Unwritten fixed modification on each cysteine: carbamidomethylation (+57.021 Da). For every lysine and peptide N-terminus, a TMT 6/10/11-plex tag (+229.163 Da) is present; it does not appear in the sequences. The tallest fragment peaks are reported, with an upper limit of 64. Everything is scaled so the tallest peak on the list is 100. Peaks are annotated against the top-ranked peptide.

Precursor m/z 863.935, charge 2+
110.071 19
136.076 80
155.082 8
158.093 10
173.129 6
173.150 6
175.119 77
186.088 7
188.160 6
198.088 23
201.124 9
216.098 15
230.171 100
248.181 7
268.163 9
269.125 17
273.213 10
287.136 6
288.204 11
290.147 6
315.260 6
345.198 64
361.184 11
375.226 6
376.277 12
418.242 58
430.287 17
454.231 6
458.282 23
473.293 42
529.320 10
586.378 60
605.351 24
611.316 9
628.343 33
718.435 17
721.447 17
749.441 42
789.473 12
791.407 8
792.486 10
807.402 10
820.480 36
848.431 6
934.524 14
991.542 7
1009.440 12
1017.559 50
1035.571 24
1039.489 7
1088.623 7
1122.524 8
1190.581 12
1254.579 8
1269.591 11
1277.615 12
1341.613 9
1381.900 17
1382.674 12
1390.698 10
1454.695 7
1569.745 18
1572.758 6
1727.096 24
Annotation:
175.119: y1
418.242: y4
1009.440: y10
1122.524: y11
1269.591: y12
1382.674: y13
345.198: b1
458.282: b2
605.351: b3
718.435: b4
789.473: b5
158.093: y1-NH3
430.287: a2
230.171: intact tag
Ranking:
#1 DIFLASASCDGSVR, 99%
Mods: only the fixed ones
Elemental formula: C70[13C]4H120N19[15N]O25S
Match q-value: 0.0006
From protein: WD repeat and HMG-box DNA-binding protein 1 (WDHD1, O75717)
Position in protein: 148-161
Measured neutral mass: 1725.855 Da
Order not shown by the fragments: S6-D10, G11-V13

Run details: Species sampled: Homo sapiens. Recorded for this sample: strain: iPSC line with NKX2-1 GFP and SFTPC tdTomato reporters; material: iPSC-derived alveolar epithelial type 2 cells; genotype: doxycycline-inducible KRAS G12D in AAVS1; extract: whole proteome; tmt mix: doxycycline vs vehicle. The sample was digested using trypsin. Run on Q Exactive HF-X. Charge deconvolution was applied to those fragments whose charge was readable.